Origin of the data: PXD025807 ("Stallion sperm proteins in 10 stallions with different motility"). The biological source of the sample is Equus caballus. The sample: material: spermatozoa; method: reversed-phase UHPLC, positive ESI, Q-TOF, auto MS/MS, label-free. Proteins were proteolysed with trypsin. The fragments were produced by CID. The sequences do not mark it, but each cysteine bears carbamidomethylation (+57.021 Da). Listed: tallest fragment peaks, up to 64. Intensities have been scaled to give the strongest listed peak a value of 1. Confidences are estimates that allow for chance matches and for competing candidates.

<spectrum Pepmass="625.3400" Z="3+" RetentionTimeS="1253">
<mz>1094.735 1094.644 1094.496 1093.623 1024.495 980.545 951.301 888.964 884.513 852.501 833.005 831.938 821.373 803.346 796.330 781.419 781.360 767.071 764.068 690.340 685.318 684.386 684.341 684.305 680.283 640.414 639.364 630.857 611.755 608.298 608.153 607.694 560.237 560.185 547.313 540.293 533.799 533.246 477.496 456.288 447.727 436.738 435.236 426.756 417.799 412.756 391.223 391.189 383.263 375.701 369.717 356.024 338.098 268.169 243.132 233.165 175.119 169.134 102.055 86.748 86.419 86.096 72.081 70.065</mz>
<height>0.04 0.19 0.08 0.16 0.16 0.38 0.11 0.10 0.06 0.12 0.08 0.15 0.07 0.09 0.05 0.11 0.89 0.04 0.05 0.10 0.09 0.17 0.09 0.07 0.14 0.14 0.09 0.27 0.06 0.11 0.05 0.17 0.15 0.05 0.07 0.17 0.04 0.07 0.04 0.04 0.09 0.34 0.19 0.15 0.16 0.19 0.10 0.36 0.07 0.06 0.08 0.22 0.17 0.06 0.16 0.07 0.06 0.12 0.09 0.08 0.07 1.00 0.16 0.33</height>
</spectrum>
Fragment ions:
175.12: y1
684.31: y5
781.36: y6
391.19: y6^2
447.73: y7^2
456.29: b4
369.72: b7^2
980.55: b9
1093.62: b10
547.31: b10^2
639.36: b12^2
268.17: b5-H2O^2
630.86: b12-NH3^2
243.13: internal LE
70.07: P immonium
72.08: V immonium
86.10: L/I immonium
102.06: E immonium
Hits:
#1 VLSRPNALELPSMYQR	high, 90%
Molecular formula: C82H136N24O24S | Calculated monoisotopic mass: 1872.9880 Da | Mass error: +5.4 ppm | Backbone bonds with an ion: 7 of 15 | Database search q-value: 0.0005